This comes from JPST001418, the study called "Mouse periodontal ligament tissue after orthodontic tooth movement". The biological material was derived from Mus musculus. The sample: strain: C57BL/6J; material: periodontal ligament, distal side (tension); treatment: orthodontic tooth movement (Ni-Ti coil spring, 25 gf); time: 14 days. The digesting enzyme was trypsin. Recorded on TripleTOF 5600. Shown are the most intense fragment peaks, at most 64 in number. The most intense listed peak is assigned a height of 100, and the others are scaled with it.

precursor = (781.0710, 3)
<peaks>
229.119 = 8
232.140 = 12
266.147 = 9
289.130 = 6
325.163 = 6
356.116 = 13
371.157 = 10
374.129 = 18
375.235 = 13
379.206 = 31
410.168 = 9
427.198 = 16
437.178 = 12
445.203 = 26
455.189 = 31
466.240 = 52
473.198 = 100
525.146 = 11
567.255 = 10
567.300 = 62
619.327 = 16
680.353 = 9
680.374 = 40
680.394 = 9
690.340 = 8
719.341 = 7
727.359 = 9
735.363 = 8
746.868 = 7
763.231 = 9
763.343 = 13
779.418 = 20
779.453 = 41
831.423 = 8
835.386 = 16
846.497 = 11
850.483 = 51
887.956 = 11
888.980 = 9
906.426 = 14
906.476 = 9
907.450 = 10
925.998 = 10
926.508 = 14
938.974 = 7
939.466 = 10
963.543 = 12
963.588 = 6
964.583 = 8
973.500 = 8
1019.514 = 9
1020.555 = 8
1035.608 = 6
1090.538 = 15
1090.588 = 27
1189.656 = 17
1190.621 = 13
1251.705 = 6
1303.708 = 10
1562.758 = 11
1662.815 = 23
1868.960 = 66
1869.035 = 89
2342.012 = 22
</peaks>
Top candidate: DGGSGVPPAGPGAASEALAVLTSFGR - probable
Mods: none | Calculated mass: 2340.1710 Da | Bonds covered: 9 of 25 | Order not shown by the fragments: D1-G5, P7-A17, L21-T22, G25-R26
Explained peaks:
<peaks>
229.119 = 8 (?)
232.140 = 12 (y2)
266.147 = 9 (?)
289.130 = 6 (?)
325.163 = 6 (?)
356.116 = 13 (b5-18)
371.157 = 10 (?)
374.129 = 18 (b5)
375.235 = 13 (?)
379.206 = 31 (y3)
410.168 = 9 (?)
427.198 = 16 (?)
437.178 = 12 (?)
445.203 = 26 (a6)
455.189 = 31 (b6-18)
466.240 = 52 (y4)
473.198 = 100 (b6)
525.146 = 11 (?)
567.255 = 10 (?)
567.300 = 62 (?)
619.327 = 16 (?)
680.353 = 9 (?)
680.374 = 40 (y6)
680.394 = 9 (?)
690.340 = 8 (?)
719.341 = 7 (?)
727.359 = 9 (?)
735.363 = 8 (?)
746.868 = 7 (?)
763.231 = 9 (?)
763.343 = 13 (?)
779.418 = 20 (?)
779.453 = 41 (y7)
831.423 = 8 (?)
835.386 = 16 (?)
846.497 = 11 (?)
850.483 = 51 (y8)
887.956 = 11 (?)
888.980 = 9 (?)
906.426 = 14 (?)
906.476 = 9 (?)
907.450 = 10 (?)
925.998 = 10 (y20-18^2)
926.508 = 14 (y20-18^2 M+1)
938.974 = 7 (?)
939.466 = 10 (?)
963.543 = 12 (y9)
963.588 = 6 (?)
964.583 = 8 (?)
973.500 = 8 (?)
1019.514 = 9 (?)
1020.555 = 8 (?)
1035.608 = 6 (?)
1090.538 = 15 (?)
1090.588 = 27 (?)
1189.656 = 17 (?)
1190.621 = 13 (?)
1251.705 = 6 (?)
1303.708 = 10 (y13-18)
1562.758 = 11 (b19)
1662.815 = 23 (?)
1868.960 = 66 (y20)
1869.035 = 89 (?)
2342.012 = 22 (?)
</peaks>